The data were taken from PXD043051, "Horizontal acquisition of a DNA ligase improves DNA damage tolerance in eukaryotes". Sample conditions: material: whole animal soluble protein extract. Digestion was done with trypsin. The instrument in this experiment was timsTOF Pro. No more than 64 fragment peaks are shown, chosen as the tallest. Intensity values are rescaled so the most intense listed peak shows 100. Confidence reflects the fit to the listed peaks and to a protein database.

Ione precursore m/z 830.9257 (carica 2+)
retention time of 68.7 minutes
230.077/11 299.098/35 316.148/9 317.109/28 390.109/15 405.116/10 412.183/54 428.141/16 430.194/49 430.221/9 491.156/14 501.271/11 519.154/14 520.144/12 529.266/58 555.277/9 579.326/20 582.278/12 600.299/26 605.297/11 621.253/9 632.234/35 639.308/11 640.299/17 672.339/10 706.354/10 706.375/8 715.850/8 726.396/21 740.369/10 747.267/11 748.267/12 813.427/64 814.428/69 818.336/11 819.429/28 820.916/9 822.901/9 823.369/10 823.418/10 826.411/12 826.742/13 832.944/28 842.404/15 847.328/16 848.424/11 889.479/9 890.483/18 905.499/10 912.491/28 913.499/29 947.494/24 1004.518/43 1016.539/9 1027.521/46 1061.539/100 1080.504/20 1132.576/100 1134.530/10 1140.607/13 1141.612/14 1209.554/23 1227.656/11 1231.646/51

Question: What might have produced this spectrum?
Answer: NDSIVAGGGAIEMALSR (very high, 99%)

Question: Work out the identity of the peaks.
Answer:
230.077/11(b(2)) 299.098/35(b(3)-H2O) 316.148/9(internal-DSI) 317.109/28(b(3)) 390.109/15(unknown) 405.116/10(unknown) 412.183/54(b(4)-H2O) 428.141/16(unknown) 430.194/49(b(4)) 430.221/9(unknown) 491.156/14(unknown) 501.271/11(unknown) 519.154/14(unknown) 520.144/12(unknown) 529.266/58(b(5)) 555.277/9(unknown) 579.326/20(unknown) 582.278/12(unknown) 600.299/26(b(6)) 605.297/11(unknown) 621.253/9(unknown) 632.234/35(unknown) 639.308/11(b(7)-H2O) 640.299/17(b(7)-NH3) 672.339/10(unknown) 706.354/10(y(6)) 706.375/8(unknown) 715.850/8(unknown) 726.396/21(unknown) 740.369/10(unknown) 747.267/11(unknown) 748.267/12(unknown) 813.427/64(unknown) 814.428/69(unknown) 818.336/11(unknown) 819.429/28(unknown) 820.916/9(unknown) 822.901/9(unknown) 823.369/10(unknown) 823.418/10(unknown) 826.411/12(unknown) 826.742/13(unknown) 832.944/28(unknown) 842.404/15(b(10)) 847.328/16(unknown) 848.424/11(unknown) 889.479/9(unknown) 890.483/18(y(8)) 905.499/10(unknown) 912.491/28(unknown) 913.499/29(unknown) 947.494/24(y(9)) 1004.518/43(y(10)) 1016.539/9(unknown) 1027.521/46(unknown) 1061.539/100(y(11)) 1080.504/20(unknown) 1132.576/100(y(12)) 1134.530/10(unknown) 1140.607/13(unknown) 1141.612/14(unknown) 1209.554/23(unknown) 1227.656/11(unknown) 1231.646/51(y(13))

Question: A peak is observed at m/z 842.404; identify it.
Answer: The ion at m/z 842.404 is b(10), corresponding to the first 10 residues (NDSIVAGGGA), charge 1+.

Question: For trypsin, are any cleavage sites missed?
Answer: Zero missed sites.

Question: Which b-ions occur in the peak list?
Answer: b2, b3, b4, b5, b6 and b10.